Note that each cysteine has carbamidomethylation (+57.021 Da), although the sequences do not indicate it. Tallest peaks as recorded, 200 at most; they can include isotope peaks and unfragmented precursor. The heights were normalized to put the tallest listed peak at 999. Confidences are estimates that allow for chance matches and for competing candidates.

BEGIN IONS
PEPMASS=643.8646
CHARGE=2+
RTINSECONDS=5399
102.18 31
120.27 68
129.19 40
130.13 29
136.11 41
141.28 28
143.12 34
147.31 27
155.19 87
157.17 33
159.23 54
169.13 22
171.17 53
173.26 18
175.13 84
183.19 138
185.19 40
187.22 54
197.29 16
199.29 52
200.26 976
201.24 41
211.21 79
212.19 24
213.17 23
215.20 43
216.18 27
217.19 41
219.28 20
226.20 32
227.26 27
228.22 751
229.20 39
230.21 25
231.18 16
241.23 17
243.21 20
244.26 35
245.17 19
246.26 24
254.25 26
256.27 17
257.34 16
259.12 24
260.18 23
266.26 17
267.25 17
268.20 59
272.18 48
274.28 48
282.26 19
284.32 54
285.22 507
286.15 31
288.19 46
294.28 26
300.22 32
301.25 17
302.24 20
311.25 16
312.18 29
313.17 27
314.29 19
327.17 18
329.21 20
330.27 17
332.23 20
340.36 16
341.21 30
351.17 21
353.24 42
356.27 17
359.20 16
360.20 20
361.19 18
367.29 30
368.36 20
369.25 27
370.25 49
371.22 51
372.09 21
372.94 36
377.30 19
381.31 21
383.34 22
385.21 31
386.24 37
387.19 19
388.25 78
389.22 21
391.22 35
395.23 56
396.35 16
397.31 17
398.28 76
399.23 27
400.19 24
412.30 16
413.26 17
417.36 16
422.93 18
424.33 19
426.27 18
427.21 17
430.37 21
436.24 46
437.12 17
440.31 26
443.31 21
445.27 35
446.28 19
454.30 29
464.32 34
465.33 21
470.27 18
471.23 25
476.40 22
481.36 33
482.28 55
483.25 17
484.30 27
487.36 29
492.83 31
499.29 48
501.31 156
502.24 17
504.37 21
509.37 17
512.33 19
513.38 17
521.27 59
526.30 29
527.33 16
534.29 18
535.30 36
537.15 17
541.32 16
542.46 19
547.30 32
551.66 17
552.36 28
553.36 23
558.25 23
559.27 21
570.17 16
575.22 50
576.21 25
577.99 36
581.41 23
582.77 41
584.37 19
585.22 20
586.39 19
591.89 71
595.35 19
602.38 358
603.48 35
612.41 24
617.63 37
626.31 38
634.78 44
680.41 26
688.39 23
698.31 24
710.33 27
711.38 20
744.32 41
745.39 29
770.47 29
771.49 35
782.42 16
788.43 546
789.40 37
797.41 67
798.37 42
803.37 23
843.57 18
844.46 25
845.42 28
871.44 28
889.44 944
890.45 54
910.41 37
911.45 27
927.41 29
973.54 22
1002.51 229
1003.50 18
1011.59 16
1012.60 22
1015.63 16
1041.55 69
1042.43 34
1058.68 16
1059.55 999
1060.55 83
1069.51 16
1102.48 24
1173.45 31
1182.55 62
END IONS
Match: NLGLTWTLNVR
Estimated probability: 0.99
Close rivals: none in contention
PTMs: none | Intensity explained: 58% | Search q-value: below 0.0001 | Observed mass: 1285.715 Da | Stretches of unproven order: N1-L2
Annotation:
mz,ion
175.13,y1 +R
274.28,y2 +V
388.25,y3 +N
501.31,y4 +L
602.38,y5 +T
788.43,y6 +W
889.44,y7 +T
1002.51,y8 +L
1059.55,y9 +G
228.22,b2 +NL
285.22,b3 +G
398.28,b4 +L
499.29,b5 +T
371.22,y3-NH3
484.30,y4-NH3
770.47,y6-H2O
1041.55,y9-H2O
211.21,b2-NH3
268.20,b3-NH3
381.31,b4-NH3
482.28,b5-NH3
200.26,a2
389.22,y3 iso1
399.23,b4 iso1
483.25,b5-NH3 iso1
502.24,y4 iso1
603.48,y5 iso1
789.40,y6 iso1
890.45,y7 iso1
1003.50,y8 iso1
1042.43,y9-H2O iso1
1060.55,y9 iso1

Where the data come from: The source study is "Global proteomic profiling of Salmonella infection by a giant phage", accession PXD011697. The analysed material came from Salmonella phage SPN3US. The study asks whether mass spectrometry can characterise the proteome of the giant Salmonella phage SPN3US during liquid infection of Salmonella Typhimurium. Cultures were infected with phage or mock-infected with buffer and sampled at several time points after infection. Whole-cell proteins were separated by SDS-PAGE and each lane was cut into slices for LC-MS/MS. Conditions of this sample: material: cells; medium: M9CA medium with glucose. enzyme=trypsin. MS used: Orbitrap Fusion Lumos. Expect fragment mass errors of up to 0.5 m/z.